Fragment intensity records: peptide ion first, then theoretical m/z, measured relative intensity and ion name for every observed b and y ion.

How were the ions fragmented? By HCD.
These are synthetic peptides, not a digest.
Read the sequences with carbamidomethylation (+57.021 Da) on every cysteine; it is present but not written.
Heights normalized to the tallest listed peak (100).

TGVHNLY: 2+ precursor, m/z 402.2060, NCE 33
  [159.076, 15%] = b2
  [182.081, 100%] = y1
  [255.127, 10%] = b5^2
  [258.145, 1%] = b3
  [295.165, 9%] = y2
  [395.204, 36%] = b4
  [409.208, 9%] = y3
  [509.247, 62%] = b5
  [546.267, 15%] = y4
  [622.331, 15%] = b6
  [645.336, 2%] = y5
  [702.357, 6%] = y6

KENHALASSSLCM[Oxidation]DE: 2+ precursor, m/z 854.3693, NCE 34
  [148.060, 22%] = y1
  [258.145, 8%] = b2
  [372.188, 14%] = b3
  [410.123, 100%] = y3
  [509.247, 53%] = b4
  [513.254, 28%] = b10^2
  [569.796, 12%] = b11^2
  [570.153, 98%] = y4
  [580.284, 80%] = b5
  [649.812, 16%] = b12^2
  [683.237, 14%] = y5
  [693.368, 93%] = b6
  [764.405, 84%] = b7
  [780.843, 10%] = b14^2
  [851.437, 35%] = b8
  [857.302, 8%] = y7
  [938.469, 23%] = b9
  [1025.501, 31%] = b10
  [1138.585, 54%] = b11
  [1298.616, 15%] = b12

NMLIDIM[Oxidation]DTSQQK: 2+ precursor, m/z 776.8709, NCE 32
  [147.113, 8%] = y1
  [246.091, 84%] = b2
  [275.171, 6%] = y2
  [359.175, 100%] = b3
  [403.230, 7%] = y3
  [472.259, 5%] = b4
  [483.732, 1%] = y8^2
  [490.262, 20%] = y4
  [587.286, 2%] = b5
  [591.310, 22%] = y5
  [706.337, 18%] = y6
  [853.372, 20%] = y7
  [966.456, 19%] = y8
  [1063.480, 4%] = b9
  [1081.483, 52%] = y9
  [1194.567, 32%] = y10
  [1307.651, 14%] = y11

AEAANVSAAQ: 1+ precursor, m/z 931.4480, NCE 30
  [147.076, 32%] = y1
  [201.087, 30%] = b2
  [218.114, 30%] = y2
  [272.124, 61%] = b3
  [289.151, 17%] = y3
  [343.161, 45%] = b4
  [376.183, 25%] = y4
  [457.204, 49%] = b5
  [475.251, 20%] = y5
  [556.273, 100%] = b6
  [643.305, 39%] = b7
  [714.342, 38%] = b8
  [785.379, 29%] = b9

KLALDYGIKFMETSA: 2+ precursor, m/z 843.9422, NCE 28
  [177.087, 28%] = y2
  [242.186, 35%] = b2
  [278.135, 28%] = y3
  [313.223, 30%] = b3
  [407.177, 7%] = y4
  [426.307, 40%] = b4
  [538.218, 11%] = y5
  [541.334, 69%] = b5
  [575.337, 9%] = b10^2
  [640.857, 12%] = b11^2
  [685.286, 11%] = y6
  [704.398, 37%] = b6
  [705.378, 51%] = b12^2
  [755.902, 53%] = b13^2
  [761.419, 21%] = b7
  [799.418, 56%] = b14^2
  [813.381, 49%] = y7
  [874.503, 100%] = b8
  [926.465, 9%] = y8
  [983.487, 31%] = y9
  [1002.598, 26%] = b9
  [1146.550, 42%] = y10
  [1149.667, 20%] = b10
  [1261.577, 28%] = y11
  [1280.707, 21%] = b11
  [1374.661, 14%] = y12
  [1409.750, 12%] = b12
  [1445.698, 22%] = y13

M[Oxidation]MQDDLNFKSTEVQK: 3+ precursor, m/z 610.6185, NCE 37
  [147.113, 55%] = y1
  [275.171, 43%] = y2
  [279.083, 20%] = b2
  [374.240, 32%] = y3
  [407.142, 13%] = b3
  [483.766, 5%] = y8^2
  [503.282, 15%] = y4
  [540.788, 7%] = y9^2
  [597.330, 7%] = y10^2
  [604.330, 19%] = y5
  [637.196, 12%] = b5
  [654.843, 12%] = y11^2
  [691.362, 100%] = y6
  [712.357, 20%] = y12^2
  [819.457, 45%] = y7
  [966.525, 29%] = y8
  [1080.568, 16%] = y9

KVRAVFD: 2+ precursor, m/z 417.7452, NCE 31
  [134.045, 43%] = y1
  [228.158, 4%] = b4^2
  [277.692, 23%] = b5^2
  [281.113, 54%] = y2
  [304.164, 2%] = y5^2
  [351.227, 22%] = b6^2
  [384.272, 8%] = b3
  [455.309, 24%] = b4
  [554.377, 84%] = b5
  [607.320, 48%] = y5
  [701.446, 23%] = b6
  [706.388, 100%] = y6